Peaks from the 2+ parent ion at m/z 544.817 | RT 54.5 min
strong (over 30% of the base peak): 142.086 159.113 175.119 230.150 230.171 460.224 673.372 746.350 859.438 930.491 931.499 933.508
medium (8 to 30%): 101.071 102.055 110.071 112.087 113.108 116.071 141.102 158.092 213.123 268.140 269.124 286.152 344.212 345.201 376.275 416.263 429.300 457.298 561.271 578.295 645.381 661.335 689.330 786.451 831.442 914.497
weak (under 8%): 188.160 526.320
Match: [TMT6plex]-GGISEIQR
Estimated probability: 98%
Also possible: n/a
Theoretical neutral mass: 1087.6189 Da
Explained intensity: 35%
Cleavages seen: 5 of 7
Neutral mass: 1087.619 Da
Assignments:
imm(Q): 101.071
imm(E): 102.055
imm(R-NH3): 112.087
y1-NH3: 158.092
y1: 175.119
cleaved tag: 230.171
y2-NH3: 286.152
b2: 344.212
y3: 416.263
a3: 429.300
b3: 457.298
b4-H2O: 526.320
b5: 673.372
b6: 786.451
b7: 914.497

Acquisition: In terms of species, the sample is from Canis lupus familiaris. Cerebrospinal fluid proteomes of healthy dogs, dogs with idiopathic epilepsy with or without antiepileptic medication, and dogs with seizures due to structural brain abnormalities were compared. Individual samples were TMT-labelled and multiplexed with a pooled internal standard. Conditions of this sample: material: cerebrospinal fluid. Proteolysis: trypsin. Mass spectrometer used: Q Exactive Plus.